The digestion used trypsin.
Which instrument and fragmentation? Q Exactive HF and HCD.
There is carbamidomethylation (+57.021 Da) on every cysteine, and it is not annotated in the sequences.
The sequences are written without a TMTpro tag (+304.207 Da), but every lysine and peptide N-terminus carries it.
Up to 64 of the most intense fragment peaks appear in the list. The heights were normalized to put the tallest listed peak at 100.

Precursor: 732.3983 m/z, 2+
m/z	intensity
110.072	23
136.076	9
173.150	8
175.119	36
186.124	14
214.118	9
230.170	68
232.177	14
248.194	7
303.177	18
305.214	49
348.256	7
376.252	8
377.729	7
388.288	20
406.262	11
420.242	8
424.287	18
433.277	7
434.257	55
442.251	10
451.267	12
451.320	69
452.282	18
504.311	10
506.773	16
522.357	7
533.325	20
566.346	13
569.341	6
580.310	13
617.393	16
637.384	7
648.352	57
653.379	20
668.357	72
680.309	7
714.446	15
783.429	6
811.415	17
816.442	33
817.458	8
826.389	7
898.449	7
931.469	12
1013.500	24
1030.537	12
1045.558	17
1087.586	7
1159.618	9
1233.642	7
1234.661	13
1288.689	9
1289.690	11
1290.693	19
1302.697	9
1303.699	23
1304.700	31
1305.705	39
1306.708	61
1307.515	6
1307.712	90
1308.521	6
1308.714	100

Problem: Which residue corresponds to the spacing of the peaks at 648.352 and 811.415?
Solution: Here the gap is 163.063, a match for tyrosine (Y) with its residue mass of 163.063.

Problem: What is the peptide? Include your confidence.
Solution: EVDYSDK (near certain)

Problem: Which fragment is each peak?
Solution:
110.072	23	?
136.076	9	Y immonium
173.150	8	?
175.119	36	?
186.124	14	?
214.118	9	?
230.170	68	?
232.177	14	?
248.194	7	?
303.177	18	?
305.214	49	cleaved tag
348.256	7	?
376.252	8	?
377.729	7	?
388.288	20	?
406.262	11	a1
420.242	8	?
424.287	18	?
433.277	7	?
434.257	55	b1
442.251	10	?
451.267	12	?
451.320	69	y1
452.282	18	?
504.311	10	?
506.773	16	?
522.357	7	?
533.325	20	b2
566.346	13	y2
569.341	6	?
580.310	13	?
617.393	16	?
637.384	7	?
648.352	57	b3
653.379	20	y3
668.357	72	?
680.309	7	?
714.446	15	?
783.429	6	?
811.415	17	b4
816.442	33	y4
817.458	8	?
826.389	7	?
898.449	7	b5
931.469	12	y5
1013.500	24	?
1030.537	12	y6
1045.558	17	?
1087.586	7	?
1159.618	9	?
1233.642	7	?
1234.661	13	?
1288.689	9	?
1289.690	11	?
1290.693	19	?
1302.697	9	?
1303.699	23	?
1304.700	31	?
1305.705	39	?
1306.708	61	?
1307.515	6	?
1307.712	90	?
1308.521	6	?
1308.714	100	?

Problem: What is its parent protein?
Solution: Phosphoenolpyruvate carboxykinase (ATP) 1 (PCK1, Q9T074), residues 442 to 448; it is shared, with other genes numbering 3.

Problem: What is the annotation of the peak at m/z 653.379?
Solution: The ion at m/z 653.379 is y3, corresponding to the last 3 residues (SDK), charge 1+.